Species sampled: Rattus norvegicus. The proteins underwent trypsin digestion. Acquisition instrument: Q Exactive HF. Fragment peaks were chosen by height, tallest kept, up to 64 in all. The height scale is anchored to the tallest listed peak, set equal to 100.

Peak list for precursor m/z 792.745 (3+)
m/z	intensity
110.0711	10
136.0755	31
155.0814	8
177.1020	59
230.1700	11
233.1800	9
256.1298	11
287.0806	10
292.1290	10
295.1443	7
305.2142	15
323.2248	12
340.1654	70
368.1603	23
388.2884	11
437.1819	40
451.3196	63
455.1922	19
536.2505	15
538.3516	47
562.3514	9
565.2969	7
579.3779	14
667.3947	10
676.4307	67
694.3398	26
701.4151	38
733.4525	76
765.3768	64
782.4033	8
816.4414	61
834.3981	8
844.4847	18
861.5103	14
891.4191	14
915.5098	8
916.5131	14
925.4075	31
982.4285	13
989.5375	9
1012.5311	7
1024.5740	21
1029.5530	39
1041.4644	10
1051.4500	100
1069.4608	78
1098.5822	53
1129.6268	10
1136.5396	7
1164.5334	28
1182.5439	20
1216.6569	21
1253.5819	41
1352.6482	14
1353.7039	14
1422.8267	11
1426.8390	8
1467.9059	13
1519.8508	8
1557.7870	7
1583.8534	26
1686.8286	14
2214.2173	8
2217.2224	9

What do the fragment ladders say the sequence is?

From precursor m/z 792.745 and charge 3+, the neutral mass comes to 2375.213 Da.

y series, read from the C-terminus, beginning at water plus a proton (19.018):
y1 451.3196: +432.3018 = K(+304.21)
y2 579.3779: +128.0583 = Q
y3 676.4307: +97.0528 = P
y4 733.4525: +57.0218 = G
y5 861.5103: +128.0578 = Q
y6 1024.5740: +163.0637 = Y
From the final y ion to the full peptide (MH+): 1351.65 = residues left unassigned

b-ion ladder, read starting at the N-terminus, from a single proton (1.007):
b2 565.2969: +564.2896 = a gap that fits E + M, after taking off the terminal +304.21 (order open)
b3 694.3398: +129.0429 = E
b4 765.3768: +71.0370 = A
b5 925.4075: +160.0307 = C(+57.02)
b6 982.4285: +57.0210 = G
b7 1069.4608: +87.0323 = S
b8 1182.5439: +113.0831 = L/I
b9 1253.5819: +71.0380 = A
b10 1352.6482: +99.0663 = V

Result: (564.2896 Da)EAC[Carbamidomethyl]GSLAVYQGPQK[TMTpro], incomplete where a mass is shown. Mass does not tell L from I, so L stands for either.

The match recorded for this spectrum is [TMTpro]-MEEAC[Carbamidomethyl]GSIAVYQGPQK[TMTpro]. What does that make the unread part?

The gap of 564.2896 is [TMTpro]-ME, calculated 564.290.
Its calculated mass is 2375.211 Da, and the precursor gives 2375.213.

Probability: 0.99
Peak identities: 1051.4500 -> b7-H2O | 1069.4608 -> b7 | 733.4525 -> y4 | 676.4307 -> y3 | 765.3768 -> b4 | 451.3196 -> y1 | 1253.5819 -> b9 | 925.4075 -> b5 | 136.0755 -> immonium Y | 1164.5334 -> b8-H2O | 694.3398 -> b3 | 1024.5740 -> y6 | 1182.5439 -> b8 | 844.4847 -> y5-NH3 | 305.2142 -> cleaved tag | 861.5103 -> y5 | 579.3779 -> y2 | 1352.6482 -> b10 | 982.4285 -> b6 | 292.1290 -> int YQ | 1041.4644 -> a7 | 562.3514 -> y2-NH3 | 155.0814 -> int GP | 565.2969 -> b2